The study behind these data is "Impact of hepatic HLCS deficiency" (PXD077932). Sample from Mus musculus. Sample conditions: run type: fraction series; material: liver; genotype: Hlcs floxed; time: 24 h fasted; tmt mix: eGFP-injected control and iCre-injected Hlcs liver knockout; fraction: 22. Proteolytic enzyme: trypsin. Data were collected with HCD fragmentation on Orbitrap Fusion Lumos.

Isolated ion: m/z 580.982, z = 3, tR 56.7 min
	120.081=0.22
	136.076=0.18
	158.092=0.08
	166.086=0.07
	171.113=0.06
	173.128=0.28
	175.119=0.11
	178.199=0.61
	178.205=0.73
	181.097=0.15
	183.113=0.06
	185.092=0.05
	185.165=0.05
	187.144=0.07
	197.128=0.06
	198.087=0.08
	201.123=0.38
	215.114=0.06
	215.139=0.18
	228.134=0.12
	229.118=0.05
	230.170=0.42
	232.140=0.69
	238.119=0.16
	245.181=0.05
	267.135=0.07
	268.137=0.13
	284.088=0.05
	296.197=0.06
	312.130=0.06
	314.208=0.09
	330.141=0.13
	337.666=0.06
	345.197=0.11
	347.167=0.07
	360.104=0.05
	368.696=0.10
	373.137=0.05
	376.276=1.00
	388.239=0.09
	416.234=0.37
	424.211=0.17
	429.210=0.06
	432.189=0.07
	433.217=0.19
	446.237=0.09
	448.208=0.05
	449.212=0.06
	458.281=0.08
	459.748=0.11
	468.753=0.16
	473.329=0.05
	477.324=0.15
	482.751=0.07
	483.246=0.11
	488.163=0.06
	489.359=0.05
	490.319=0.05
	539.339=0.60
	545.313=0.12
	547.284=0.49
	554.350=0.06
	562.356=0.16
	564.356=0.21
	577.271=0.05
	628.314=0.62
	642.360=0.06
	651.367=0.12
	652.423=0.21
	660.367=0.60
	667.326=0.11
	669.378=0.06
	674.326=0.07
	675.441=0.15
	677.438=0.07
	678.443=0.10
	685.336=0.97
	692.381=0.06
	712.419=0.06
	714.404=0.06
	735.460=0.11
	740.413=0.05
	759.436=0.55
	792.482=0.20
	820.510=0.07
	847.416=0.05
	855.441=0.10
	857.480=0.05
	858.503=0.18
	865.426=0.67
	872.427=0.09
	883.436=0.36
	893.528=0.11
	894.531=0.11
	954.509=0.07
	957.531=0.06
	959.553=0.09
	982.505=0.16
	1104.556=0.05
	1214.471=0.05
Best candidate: [TMT6plex]-DAPDGPTVVLTVDGR
Assignment confidence: 99%
Other candidates: none found
Modified residues: a TMT 6/10/11-plex tag on the N-terminus | Chemical formula: C72[13C]4H126N19[15N]O26 | Intensity explained: 43% | From protein: Coagulation factor XII (F12, Q80YC5) | Taxon: Mus musculus | Neutral mass: 1739.924 Da | Order taken from the database: P3-D4
Fragment assignments: y1-NH3+ 158.092, y1+ 175.119, y2-NH3+ 215.114, whole tag 230.170, y2+ 232.140, internal VLT-H2O 296.197, internal VLT 314.208, y3-NH3+ 330.141, b1+ 345.197, y3+ 347.167, a2+ 388.239, b2+ 416.234, y4-NH3+ 429.210, y4+ 446.237, y5+ 547.284, b4+ 628.314, y6-H2O+ 642.360, y6+ 660.367, b5-H2O+ 667.326, b5+ 685.336, y7+ 759.436, a7+ 855.441, y8+ 858.503, b7-H2O+ 865.426, b7+ 883.436, a8+ 954.509, y9+ 959.553, b8+ 982.505